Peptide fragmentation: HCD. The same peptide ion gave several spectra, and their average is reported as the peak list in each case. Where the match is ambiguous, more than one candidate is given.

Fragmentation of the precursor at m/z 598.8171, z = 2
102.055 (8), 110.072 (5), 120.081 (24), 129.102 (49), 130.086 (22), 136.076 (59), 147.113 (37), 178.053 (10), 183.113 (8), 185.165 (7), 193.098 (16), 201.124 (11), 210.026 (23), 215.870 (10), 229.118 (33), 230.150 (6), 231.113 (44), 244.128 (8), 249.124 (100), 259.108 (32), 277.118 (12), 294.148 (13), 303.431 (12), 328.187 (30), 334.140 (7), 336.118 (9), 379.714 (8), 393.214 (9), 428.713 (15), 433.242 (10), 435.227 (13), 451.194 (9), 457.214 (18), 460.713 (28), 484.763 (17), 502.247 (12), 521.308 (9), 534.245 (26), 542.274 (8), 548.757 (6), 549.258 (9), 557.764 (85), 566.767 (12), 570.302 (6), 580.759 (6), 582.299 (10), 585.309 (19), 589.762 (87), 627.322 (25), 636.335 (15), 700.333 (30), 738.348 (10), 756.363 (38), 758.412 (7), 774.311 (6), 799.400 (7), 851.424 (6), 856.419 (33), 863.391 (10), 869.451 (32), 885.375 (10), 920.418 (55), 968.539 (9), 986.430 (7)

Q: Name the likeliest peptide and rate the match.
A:
1. LDVLEGHSAQK (secure)

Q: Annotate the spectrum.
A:
102.055 → imm(E)
110.072 → imm(H)
129.102 → y1-18
130.086 → y1-17
147.113 → y1
201.124 → a2
229.118 → b2
328.187 → b3
433.242 → y4
435.227 → y8(2+)
484.763 → y9(2+)
542.274 → y10(2+)
738.348 → y7-18
756.363 → y7
851.424 → b8
869.451 → y8